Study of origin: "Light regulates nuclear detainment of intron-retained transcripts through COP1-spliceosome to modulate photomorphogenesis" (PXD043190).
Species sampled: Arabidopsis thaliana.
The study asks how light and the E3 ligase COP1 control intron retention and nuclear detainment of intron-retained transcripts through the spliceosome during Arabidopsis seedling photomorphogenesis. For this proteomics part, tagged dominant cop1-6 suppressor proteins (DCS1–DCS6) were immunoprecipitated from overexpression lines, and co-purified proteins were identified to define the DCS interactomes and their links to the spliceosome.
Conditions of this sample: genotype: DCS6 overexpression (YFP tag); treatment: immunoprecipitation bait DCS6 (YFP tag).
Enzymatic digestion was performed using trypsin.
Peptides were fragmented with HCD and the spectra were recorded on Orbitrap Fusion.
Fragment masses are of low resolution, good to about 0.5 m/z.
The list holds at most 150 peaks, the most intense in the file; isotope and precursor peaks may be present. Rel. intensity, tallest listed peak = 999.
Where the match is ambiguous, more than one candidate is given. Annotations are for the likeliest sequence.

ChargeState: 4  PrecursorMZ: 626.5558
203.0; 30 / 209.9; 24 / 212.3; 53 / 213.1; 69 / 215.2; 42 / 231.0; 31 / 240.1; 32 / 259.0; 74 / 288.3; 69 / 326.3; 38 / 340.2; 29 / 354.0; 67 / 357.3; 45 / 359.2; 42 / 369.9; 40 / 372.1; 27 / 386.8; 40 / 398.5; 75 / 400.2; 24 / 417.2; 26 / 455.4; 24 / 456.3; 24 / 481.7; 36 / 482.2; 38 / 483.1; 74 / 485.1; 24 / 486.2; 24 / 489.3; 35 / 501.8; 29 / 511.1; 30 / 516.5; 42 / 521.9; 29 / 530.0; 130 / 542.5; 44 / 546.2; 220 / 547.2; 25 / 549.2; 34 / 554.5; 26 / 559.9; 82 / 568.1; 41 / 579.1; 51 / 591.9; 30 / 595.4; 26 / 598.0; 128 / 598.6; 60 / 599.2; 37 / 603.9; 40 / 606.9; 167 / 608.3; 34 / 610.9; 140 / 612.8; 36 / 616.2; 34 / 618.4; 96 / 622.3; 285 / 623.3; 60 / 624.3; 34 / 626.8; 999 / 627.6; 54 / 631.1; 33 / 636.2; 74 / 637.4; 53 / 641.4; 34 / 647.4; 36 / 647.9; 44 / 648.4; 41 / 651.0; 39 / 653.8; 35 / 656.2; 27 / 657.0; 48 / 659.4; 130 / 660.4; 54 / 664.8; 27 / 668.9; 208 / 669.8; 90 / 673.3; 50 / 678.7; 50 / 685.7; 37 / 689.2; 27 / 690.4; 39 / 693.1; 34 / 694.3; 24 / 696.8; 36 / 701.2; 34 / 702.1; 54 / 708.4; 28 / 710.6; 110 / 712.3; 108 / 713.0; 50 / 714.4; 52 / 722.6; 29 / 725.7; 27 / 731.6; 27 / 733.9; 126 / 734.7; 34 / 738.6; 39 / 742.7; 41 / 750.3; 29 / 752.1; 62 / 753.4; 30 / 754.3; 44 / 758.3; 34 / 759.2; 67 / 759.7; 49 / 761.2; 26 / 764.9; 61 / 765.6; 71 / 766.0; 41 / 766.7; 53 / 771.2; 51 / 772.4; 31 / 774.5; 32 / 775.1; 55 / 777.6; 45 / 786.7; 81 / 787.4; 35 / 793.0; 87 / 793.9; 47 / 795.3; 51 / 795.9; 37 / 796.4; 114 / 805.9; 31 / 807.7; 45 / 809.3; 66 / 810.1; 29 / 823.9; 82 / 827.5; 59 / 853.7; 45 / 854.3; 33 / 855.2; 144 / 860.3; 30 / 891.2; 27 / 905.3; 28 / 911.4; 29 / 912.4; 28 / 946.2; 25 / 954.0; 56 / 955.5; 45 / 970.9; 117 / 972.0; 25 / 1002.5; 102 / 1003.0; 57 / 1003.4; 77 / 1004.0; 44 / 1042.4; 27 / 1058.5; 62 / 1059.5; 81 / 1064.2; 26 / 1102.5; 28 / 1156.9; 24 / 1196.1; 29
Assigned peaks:
ion	m/z
y2+	288.3
y3+	417.2
y4+	546.2
y5+	659.4
y6+	796.4
y7+	911.4
y8+	1058.5
y8++	530.0
y11++	710.6
y12++	775.1
y14+++	598.0
y15++	954.0
y16++	1002.5
y16+++	668.9
b6+	712.3
b7+	827.5
b8+	955.5
a3+	359.2
b16-NH3++ or b16-H2O++	970.9
precursor-H2O++++	622.3
y4+ M+1	547.2
y5+ M+1	660.4
Best hit: KEELPDDKEM[Oxidation]TIFDHLEELR
Confidence in the match: very high
Mods: oxidation on M10 | Formula: C108H171N27O39S | Calculated mass: 2502.1948 Da | Precursor error: -0.3 ppm | Matched intensity: 24% | Bond coverage: 13 of 19 | Measured neutral mass: 2502.194 Da | Residues the ladder does not order: K1-L4, M10-I12, L19-R20